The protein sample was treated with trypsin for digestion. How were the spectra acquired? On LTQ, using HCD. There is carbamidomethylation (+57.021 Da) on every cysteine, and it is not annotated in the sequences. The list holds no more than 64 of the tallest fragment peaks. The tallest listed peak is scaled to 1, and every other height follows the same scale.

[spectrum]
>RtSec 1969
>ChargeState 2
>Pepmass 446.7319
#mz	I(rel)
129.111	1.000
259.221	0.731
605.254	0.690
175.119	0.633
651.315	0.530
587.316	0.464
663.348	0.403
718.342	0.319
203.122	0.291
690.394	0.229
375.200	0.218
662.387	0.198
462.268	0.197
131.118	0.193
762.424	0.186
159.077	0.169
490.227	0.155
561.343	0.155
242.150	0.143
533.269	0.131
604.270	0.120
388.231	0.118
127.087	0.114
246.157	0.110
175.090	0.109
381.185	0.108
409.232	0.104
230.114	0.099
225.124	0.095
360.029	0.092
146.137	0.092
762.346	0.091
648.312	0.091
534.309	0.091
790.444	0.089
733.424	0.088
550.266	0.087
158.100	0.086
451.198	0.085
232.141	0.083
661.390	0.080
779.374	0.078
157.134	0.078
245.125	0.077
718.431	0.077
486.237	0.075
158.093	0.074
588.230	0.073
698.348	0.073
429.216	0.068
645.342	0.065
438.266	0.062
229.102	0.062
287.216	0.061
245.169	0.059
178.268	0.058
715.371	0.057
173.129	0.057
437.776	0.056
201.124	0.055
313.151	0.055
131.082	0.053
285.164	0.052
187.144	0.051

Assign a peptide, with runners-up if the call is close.
LQTVM(ox)ER, 0.99

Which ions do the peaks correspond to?
158.093 is y1-NH3; 175.119 is y1; 225.124 is b2-NH3; 242.150 is b2; 381.185 is y6-H2O++; 451.198 is y3; 550.266 is y4; 587.316 is y5-CH4SO; 651.315 is y5; 715.371 is y6-CH4SO; 718.342 is b6; 762.346 is y6-NH3; 779.374 is y6

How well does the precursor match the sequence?
Theory gives m/z 446.7315; the error is then +0.9 ppm.

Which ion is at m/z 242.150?
The peak at m/z 242.150 is assigned to b2, which represents the first 2 residues (LQ), charge 1+.